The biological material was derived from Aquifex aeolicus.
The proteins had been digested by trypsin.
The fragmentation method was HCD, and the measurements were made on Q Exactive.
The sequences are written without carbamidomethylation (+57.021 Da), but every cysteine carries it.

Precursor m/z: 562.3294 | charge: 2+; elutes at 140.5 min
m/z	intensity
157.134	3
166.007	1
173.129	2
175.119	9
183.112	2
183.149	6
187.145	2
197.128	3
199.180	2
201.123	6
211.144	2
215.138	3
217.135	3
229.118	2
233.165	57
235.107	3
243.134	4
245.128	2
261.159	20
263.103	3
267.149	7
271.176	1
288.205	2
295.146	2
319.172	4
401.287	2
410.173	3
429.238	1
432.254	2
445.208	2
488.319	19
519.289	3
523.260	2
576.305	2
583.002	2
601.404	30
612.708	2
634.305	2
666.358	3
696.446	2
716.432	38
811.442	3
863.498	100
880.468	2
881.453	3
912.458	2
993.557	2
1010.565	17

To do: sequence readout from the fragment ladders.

The neutral mass calculated from the precursor m/z 562.3294 and charge 2+ is 1122.644 Da.

y ladder, starting at 19.018 for water plus a proton, read from the C-terminus:
y1 175.119: +156.101 = R
y2 288.205: +113.086 = L/I
y3 401.287: +113.082 = L/I
y4 488.319: +87.032 = S
y5 601.404: +113.085 = L/I
y6 716.432: +115.028 = D
y7 863.498: +147.066 = F
y8 1010.565: +147.067 = F
The whole peptide (MH+) lies 113.09 above the last y ion, matching L/I

b series read N-terminus first; origin at a proton (1.007):
b2 261.159: +260.152 = a mass that would fit F + L/I
b4 523.260: +262.101 = a mass that would fit D + F

Match = LFFDISLLR, mass (calc.) = 1122.644 Da. The masses do not tell L from I, so that choice is not read from the ladders.

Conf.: very high, 99%
Labelled peaks:
ion	m/z
y7	863.50
a2	233.17
y6	716.43
y5	601.40
b2	261.16
y4	488.32
y8	1010.57
y1	175.12
FF-CO internal	267.15
IS internal	201.12
FD internal	263.10
FFD internal	410.17
FD-CO internal	235.11
y3	401.29
IS-CO internal	173.13
y2	288.21
DI internal	229.12
IS-H2O internal	183.11
y7++	432.25
b4	523.26
FF internal	295.15
y2-NH3	271.18
DISL internal	429.24